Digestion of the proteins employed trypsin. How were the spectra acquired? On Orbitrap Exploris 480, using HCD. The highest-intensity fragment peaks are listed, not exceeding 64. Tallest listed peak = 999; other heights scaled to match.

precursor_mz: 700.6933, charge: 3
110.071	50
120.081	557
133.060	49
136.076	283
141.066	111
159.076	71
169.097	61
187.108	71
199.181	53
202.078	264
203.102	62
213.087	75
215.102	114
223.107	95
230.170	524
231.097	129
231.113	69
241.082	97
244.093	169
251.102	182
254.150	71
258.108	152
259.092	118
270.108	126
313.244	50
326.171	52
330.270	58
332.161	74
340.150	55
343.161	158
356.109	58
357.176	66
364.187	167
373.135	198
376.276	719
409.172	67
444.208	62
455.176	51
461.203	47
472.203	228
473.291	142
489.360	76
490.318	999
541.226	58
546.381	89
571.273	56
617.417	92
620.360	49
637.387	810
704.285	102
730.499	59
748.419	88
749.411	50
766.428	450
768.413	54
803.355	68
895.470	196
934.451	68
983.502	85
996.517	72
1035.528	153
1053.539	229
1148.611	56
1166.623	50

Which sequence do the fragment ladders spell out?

Precursor: m/z 700.6933; charge: 3+; neutral mass: 2099.058 Da.

y ladder, starting at 19.018 for water plus a proton, read from the C-terminus:
y1 376.276: +357.258 = K(+229.16)
y2 490.318: +114.042 = N
y3 637.387: +147.069 = F
y4 766.428: +129.041 = E
y5 895.470: +129.042 = E
y6 996.517: +101.047 = T
y7 1053.539: +57.022 = G
y8 1166.623: +113.084 = L/I
The last y ion falls 933.44 short of MH+, which corresponds to an unassigned stretch

The b ladder begins at 1.007 (a proton) and is read from the N-terminus:
b2 215.102: +214.095 = maybe D + V; order not shown
b3 343.161: +128.059 = Q
b4 472.203: +129.042 = E
b5 571.273: +99.070 = V
b? 934.451: +363.178 = an unassigned stretch

Putting the steps together: [214.095]QEV[363.178]LGTEEFNK(tmt). This is not a full sequence. Each L may be isoleucine.

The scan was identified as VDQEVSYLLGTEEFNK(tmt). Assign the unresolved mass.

214.095 = VD (calculated 214.095)
363.178 = SYL (calculated 363.179)
The whole peptide comes to 2099.063 Da, against 2099.058 measured.

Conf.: almost certain
Fragment matches: 120.081 is immonium F | 136.076 is immonium Y | 141.066 is int(GT-H2O) | 159.076 is int(GT) | 187.108 is a_2 | 203.102 is int(TE-CO) | 213.087 is int(TE-H2O) | 215.102 is b_2 | 223.107 is int(SY-CO) | 230.170 is tag ion | 231.097 is int(TE) | 241.082 is int(EE-H2O) | 244.093 is int(DQ) | 251.102 is int(SY) | 258.108 is int(QE) | 259.092 is int(EE) | 343.161 is b_3 | 357.176 is int(QEV) | 364.187 is int(SYL) | 373.135 is int(DQE) | 376.276 is y_1 | 444.208 is a_4 | 455.176 is b_4-NH3 | 472.203 is b_4 | 473.291 is y_2-NH3 | 490.318 is y_2 | 571.273 is b_5 | 620.360 is y_3-NH3 | 637.387 is y_3 | 748.419 is y_4-H2O | 766.428 is y_4 | 803.355 is b_7-H2O | 895.470 is y_5 | 934.451 is b_8 | 996.517 is y_6 | 1035.528 is y_7-H2O | 1053.539 is y_7 | 1148.611 is y_8-H2O | 1166.623 is y_8